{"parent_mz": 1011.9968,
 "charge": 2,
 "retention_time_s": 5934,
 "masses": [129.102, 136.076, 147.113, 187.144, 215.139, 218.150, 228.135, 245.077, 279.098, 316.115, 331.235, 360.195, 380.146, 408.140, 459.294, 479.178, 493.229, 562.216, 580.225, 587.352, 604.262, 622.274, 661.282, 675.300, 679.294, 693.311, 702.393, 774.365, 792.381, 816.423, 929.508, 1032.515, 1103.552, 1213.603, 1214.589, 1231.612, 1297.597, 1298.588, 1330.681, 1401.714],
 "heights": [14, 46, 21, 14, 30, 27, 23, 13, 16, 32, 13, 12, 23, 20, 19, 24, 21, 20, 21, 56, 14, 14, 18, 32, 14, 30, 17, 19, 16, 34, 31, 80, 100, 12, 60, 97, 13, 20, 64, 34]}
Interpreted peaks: 129.102 y(1)-H2O | 136.076 imm. Y | 147.113 y(1) | 187.144 a(2) | 215.139 b(2) | 218.150 y(2) | 228.135 internal VQ | 245.077 internal DE | 279.098 internal YD | 316.115 internal DEA | 331.235 y(3) | 360.195 b(3)-H2O | 380.146 internal TYD | 408.140 internal YDE | 459.294 y(4) | 479.178 internal YDEA | 493.229 b(4) | 587.352 y(6) | 604.262 b(5)-H2O | 622.274 b(5) | 675.300 b(6)-H2O | 693.311 b(6) | 774.365 b(7)-H2O | 792.381 b(7) | 816.423 y(8) | 929.508 y(9) | 1032.515 y(10) | 1103.552 y(11) | 1213.603 y(12)-H2O | 1214.589 y(12)-NH3 | 1231.612 y(12) | 1330.681 y(13) | 1401.714 y(14)
Assignment: LTYDEAVQACLNDGAQIAK
Chance of being right: 99%
Other contenders: n/a
Modifications: none
Chemical formula: C86H139N23O31S
Calculated monoisotopic mass: 2021.9728 Da
Bond coverage: 14 of 18
From protein: Hyaluronan and proteoglycan link protein 1 (Hapln1, Q9QUP5)
Protein positions: 272-290
Precursor neutral mass: 2021.979 Da
Stretches of unproven order: L1-T2, Y3-D4, N12-D13, G14-A15

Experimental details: Derived from Mus musculus. The protease used was trypsin. The spectra come from Q Exactive HF, and fragmentation was by HCD.